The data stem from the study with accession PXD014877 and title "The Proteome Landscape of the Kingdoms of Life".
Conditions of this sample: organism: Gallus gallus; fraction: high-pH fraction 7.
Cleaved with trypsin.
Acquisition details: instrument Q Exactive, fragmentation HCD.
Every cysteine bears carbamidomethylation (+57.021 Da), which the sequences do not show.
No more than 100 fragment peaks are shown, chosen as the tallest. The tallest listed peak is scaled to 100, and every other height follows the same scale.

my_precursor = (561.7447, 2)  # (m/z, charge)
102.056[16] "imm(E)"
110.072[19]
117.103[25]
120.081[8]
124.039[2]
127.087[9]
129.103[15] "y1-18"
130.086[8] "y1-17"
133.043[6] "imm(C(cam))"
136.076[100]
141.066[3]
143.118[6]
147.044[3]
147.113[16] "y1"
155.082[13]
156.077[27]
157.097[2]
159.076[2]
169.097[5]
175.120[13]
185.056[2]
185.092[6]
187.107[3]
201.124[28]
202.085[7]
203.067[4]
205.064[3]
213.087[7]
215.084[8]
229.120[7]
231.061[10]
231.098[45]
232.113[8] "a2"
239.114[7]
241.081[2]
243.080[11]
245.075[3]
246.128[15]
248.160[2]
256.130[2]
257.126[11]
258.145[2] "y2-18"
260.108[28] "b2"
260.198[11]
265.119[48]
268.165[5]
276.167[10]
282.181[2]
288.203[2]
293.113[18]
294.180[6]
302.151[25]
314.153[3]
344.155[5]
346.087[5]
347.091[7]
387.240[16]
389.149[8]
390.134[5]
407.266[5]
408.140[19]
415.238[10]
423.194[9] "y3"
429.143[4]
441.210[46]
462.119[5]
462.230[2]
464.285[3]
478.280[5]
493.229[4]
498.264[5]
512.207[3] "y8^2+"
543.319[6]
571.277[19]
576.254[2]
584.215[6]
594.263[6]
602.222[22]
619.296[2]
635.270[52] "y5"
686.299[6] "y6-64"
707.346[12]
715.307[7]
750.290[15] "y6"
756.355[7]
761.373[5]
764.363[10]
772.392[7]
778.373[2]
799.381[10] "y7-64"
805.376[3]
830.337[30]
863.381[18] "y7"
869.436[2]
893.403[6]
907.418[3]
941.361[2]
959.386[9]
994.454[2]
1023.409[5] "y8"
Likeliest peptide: VCLDPDM[Oxidation]EK
Confidence: secure, 99%
Formula: C45H75N11O18S2
Calculated monoisotopic mass: 1121.4733 Da
Explained intensity: 20%
Bond coverage: 6 of 8
Neutral mass: 1121.475 Da
Peptide ends: one end was not made by the enzyme
Order not shown by the fragments: P5-D6, M7-E8